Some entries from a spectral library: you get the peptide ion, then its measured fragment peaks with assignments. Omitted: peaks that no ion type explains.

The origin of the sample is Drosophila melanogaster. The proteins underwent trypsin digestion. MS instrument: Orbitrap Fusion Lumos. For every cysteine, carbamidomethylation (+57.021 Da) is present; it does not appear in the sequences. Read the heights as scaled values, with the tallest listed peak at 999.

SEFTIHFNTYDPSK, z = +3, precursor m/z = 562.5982
BEGIN PEAKS
147.112  100 = y1
189.086  444 = a2
217.081  255 = b2
234.144  81 = y2
331.197  571 = y3
661.823  269 = y11++
726.351  91 = y12-H2O++
824.371  98 = y7
971.442  299 = y8
1108.512  416 = y9
1469.699  999 = y12
END PEAKS
P(correct): 0.99

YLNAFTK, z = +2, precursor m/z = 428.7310
BEGIN PEAKS
120.079  84 = imm. F
129.100  133 = y1-H2O
130.085  88 = y1-NH3
136.074  999 = imm. Y
147.112  166 = y1
248.160  191 = y2
249.158  563 = a2
277.156  53 = b2
333.154  110 = int NAF
395.229  153 = y3
466.268  140 = y4
563.283  130 = y5-NH3
580.307  695 = y5
693.386  537 = y6
END PEAKS
P(correct): 0.99

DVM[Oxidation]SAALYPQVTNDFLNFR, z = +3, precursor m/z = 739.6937
BEGIN PEAKS
173.128  30 = int VT-CO
187.107  79 = a2
198.124  29 = int PQ-CO
201.122  41 = int VT
215.103  46 = b2
226.118  219 = int PQ
235.073  29 = int M[Oxidation]S
325.186  121 = int PQV
362.138  69 = b3
377.144  36 = int NDF
431.165  26 = b4-H2O
436.230  112 = y3
449.166  26 = b4
502.198  102 = b5-H2O
520.203  34 = b5
549.313  84 = y4
573.240  51 = b6-H2O
591.245  170 = b6
666.841  43 = y11-H2O++
667.336  120 = y11-NH3++
686.323  57 = b7-H2O
696.383  213 = y5
704.331  190 = b7
757.371  60 = y12++
811.411  159 = y6
867.394  112 = b8
925.454  352 = y7
1009.482  67 = y8-NH3
1026.497  920 = y8
1108.544  54 = y9-NH3
1125.567  544 = y9
1236.584  58 = y10-NH3
1253.626  85 = y10
1333.644  75 = y11-NH3
1350.682  999 = y11
1513.743  41 = y12
END PEAKS
P(correct): 0.99